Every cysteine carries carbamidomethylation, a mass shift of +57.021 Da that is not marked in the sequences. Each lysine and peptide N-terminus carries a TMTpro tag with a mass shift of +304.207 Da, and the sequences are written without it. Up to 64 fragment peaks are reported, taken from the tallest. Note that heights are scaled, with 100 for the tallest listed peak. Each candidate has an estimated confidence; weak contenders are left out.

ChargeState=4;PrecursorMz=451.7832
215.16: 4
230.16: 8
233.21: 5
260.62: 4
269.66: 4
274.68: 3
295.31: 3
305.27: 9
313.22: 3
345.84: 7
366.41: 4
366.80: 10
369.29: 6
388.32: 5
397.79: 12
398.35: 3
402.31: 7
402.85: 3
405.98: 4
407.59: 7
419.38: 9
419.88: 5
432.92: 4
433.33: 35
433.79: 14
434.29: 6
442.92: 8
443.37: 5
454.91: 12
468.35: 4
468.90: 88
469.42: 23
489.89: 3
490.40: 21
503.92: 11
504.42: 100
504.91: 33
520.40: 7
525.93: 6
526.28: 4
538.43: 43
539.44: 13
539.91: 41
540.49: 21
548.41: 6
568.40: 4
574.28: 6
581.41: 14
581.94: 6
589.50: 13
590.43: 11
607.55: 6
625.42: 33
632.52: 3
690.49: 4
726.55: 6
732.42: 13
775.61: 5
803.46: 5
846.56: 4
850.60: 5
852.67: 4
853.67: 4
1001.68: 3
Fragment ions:
b2^2 397.79
b3^2 433.79
b4^2 468.90
b5^2 504.42
y2-18 520.40
y2 538.43
y2 M+1 539.44
b6^2 539.91
b7-18^2 581.41
y3 625.42
y4 726.55
Peptide call: KGAAAATSSK, 99%
Modifications: only the fixed ones
Elemental formula: C60[13C]21H141N15[15N]6O23
Error: +0.1 ppm
Share of listed intensity explained: 47%
Backbone bonds with an ion: 7 of 9
From protein: Leydig cell tumor 10 kDa protein homolog (C19orf53, Q9UNZ5)
Residues: 87-96
Organism: Homo sapiens

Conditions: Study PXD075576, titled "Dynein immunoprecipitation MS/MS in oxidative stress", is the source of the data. Sample: Homo sapiens. Digest: trypsin. Note that the data were acquired on Orbitrap Eclipse with HCD fragmentation. MS2 resolution: low (0.5 m/z tolerance).